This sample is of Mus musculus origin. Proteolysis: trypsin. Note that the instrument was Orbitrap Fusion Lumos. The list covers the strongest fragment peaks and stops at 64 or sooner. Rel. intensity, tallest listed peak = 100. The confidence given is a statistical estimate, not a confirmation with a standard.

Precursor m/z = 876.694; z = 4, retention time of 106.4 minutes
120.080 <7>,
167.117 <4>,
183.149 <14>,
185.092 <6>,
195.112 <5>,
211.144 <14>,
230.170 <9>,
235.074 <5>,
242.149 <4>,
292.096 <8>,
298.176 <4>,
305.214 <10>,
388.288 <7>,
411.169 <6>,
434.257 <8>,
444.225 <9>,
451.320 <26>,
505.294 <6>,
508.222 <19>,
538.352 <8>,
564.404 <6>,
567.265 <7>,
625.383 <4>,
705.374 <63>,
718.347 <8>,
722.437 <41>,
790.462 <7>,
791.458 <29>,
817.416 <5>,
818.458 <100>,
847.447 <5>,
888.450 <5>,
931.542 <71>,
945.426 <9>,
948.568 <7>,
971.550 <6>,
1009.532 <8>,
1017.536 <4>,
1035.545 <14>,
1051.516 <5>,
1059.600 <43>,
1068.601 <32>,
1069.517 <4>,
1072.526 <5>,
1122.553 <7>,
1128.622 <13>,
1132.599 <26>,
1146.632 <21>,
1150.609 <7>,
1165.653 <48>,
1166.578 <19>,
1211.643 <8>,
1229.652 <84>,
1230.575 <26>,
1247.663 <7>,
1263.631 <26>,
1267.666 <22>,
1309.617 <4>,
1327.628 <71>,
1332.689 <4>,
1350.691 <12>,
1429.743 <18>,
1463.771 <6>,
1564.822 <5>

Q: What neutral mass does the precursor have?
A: 3502.747 Da, calculated as (m/z − 1.00728) × 4.

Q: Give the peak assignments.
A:
| m/z | ion |
|---|---|
| 167.117 | int. PP-28 |
| 183.149 | int. PI-28 |
| 185.092 | int. SP |
| 195.112 | int. PP |
| 211.144 | int. PI |
| 235.074 | int. SM(ox) |
| 242.149 | int. LQ |
| 292.096 | int. SM(ox)G |
| 298.176 | int. SPI |
| 305.214 | intact tag |
| 434.257 | b1 |
| 451.320 | y1 |
| 505.294 | b2 |
| 538.352 | y2 |
| 567.265 | y7(2+) |
| 625.383 | y3 |
| 705.374 | b4 |
| 722.437 | y4 |
| 790.462 | a5 |
| 791.458 | y5-98 |
| 818.458 | b5 |
| 931.542 | b6 |
| 1035.545 | y7-98 |
| 1059.600 | b7 |
| 1128.622 | b8-18 |
| 1132.599 | y8-98 |
| 1146.632 | b8 |
| 1166.578 | y8-64 |
| 1229.652 | y9-98 |
| 1230.575 | y8 |
| 1263.631 | y9-64 |
| 1309.617 | y9-18 |
| 1327.628 | y9 |
| 1332.689 | b10-18 |
| 1350.691 | b10 |
| 1463.771 | b11 |
| 1564.822 | b12 |

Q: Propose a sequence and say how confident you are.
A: (tmtpro)-EAEALLQSM(ox)GLTTDSPIVPPPM(ox)S(ph)PSSK(tmtpro) - confident, 99%

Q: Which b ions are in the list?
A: b1, b2, b4, b5, b6, b7, b8, b10, b11 and b12.